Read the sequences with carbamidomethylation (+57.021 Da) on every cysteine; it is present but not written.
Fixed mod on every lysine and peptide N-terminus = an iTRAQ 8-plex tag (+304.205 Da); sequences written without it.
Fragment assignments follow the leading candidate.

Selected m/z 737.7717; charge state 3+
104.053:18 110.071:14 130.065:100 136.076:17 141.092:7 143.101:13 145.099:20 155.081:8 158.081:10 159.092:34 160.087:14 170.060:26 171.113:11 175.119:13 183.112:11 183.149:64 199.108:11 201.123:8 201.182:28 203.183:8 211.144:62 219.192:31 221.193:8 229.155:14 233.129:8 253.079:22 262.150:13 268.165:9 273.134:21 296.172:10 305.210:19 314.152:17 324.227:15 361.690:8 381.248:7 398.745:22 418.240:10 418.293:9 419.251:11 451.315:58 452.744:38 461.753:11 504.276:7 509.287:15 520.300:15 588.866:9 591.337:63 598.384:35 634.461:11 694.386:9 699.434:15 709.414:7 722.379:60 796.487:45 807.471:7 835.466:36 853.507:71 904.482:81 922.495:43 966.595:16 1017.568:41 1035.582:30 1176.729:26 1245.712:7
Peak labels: 451.315 y1, 598.384 y2, 699.434 y3, 796.487 y4, 398.745 y4(2+), 853.507 y5, 966.595 y6, 1176.729 y8, 588.866 y8(2+), 419.251 b1, 520.300 b2, 591.337 b3, 722.379 b4, 835.466 b5, 922.495 b6, 1035.582 b7, 1245.712 b9, 904.482 b6-H2O, 1017.568 b7-H2O, 694.386 a4, 807.471 a5, 155.081 int(GP), 171.113 int(LG), 183.112 int(IS-H2O), 183.149 int(IP-CO), 199.108 int(PT), 201.123 int(IS), 211.144 int(IP), 268.165 int(LGP), 324.227 int(IPL), 381.248 int(PLLG), 104.053 M immonium, 305.210 intact tag
Sequence: NTAMISIPLLGPTFK
Certainty: 99%
Close rivals: nothing close
Modifications: only the fixed ones; Share of listed intensity explained: 63%; Bond coverage: 13 of 14; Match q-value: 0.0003; Organism: Penaeus vannamei

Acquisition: Taxonomy: Penaeus vannamei. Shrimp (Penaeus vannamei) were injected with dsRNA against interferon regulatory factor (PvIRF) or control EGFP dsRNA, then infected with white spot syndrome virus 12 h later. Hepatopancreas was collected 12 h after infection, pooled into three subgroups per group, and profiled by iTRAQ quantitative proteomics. Experimental condition: material: hepatopancreas; treatment: white spot syndrome virus infection; time: 12 h post infection. Enzyme: trypsin. MS/MS acquired on Q Exactive HF.